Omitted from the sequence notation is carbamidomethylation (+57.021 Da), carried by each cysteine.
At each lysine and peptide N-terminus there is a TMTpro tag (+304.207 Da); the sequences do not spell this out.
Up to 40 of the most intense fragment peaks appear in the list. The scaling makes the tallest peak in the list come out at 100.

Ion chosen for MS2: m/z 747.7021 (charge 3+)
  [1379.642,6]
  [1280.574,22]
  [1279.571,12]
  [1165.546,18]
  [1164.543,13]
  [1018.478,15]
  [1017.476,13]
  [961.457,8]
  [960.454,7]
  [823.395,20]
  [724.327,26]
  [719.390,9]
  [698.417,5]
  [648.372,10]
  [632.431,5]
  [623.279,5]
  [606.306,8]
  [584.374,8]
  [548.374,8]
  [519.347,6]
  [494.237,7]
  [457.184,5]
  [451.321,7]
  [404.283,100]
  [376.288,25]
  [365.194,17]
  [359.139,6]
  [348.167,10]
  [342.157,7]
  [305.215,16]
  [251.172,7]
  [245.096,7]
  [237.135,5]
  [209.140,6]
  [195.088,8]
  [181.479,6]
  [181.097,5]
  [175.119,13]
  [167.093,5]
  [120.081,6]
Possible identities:
#1 VPM[+15.9949]NTVDFGHVTEEW[+3.9949]R, probability 85%
#2 something unlisted, probability 15%
Modifications: oxidation on M3 and oxidation to kynurenine on W15
Monoisotopic mass: 2240.0857 Da
Precursor mass error: -0.5 ppm
Matched intensity: 82%
Cleavages seen: 12 of 15
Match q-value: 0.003
Observed mass: 2240.084 Da
Residues the ladder does not order: P2-M3, N4-V6
Fragment annotation:
120.081,imm. F
167.093,internal GH-CO
175.119,y1
195.088,internal GH
209.140,internal HV-CO
237.135,internal HV
245.096,internal PM[+15.9949]
305.215,tag ion
342.157,internal FGH
348.167,y2-NH3
359.139,internal PM[+15.9949]N
365.194,y2
376.288,a1
404.283,b1
457.184,internal DFGH
494.237,y3
584.374,b3-CH4SO
623.279,y4
648.372,b3
698.417,b4-CH4SO
724.327,y5
823.395,y6
960.454,y7
961.457,y7 isotope
1017.476,y8
1018.478,y8 isotope
1164.543,y9
1165.546,y9 isotope
1279.571,y10

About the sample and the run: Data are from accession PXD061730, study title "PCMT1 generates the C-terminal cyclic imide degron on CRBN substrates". Species listed for the study: Homo sapiens and Mus musculus. The study tests whether the enzyme PCMT1 forms the C-terminal cyclic imide degron recognised by cereblon (CRBN), and how PCMT1 and CRBN regulate substrates such as GLUL and PPA1. The deposited runs are high-pH fractions of one TMT-multiplexed proteome of hippocampus from wild-type and Crbn knockout mice, with 4 mice per genotype. Sample details: run type: fraction series; material: hippocampus; tmt channels: wild type and Crbn knockout mice (4 each); fraction: 10. Peptides were generated by digestion with trypsin. Acquired on Orbitrap Eclipse with HCD.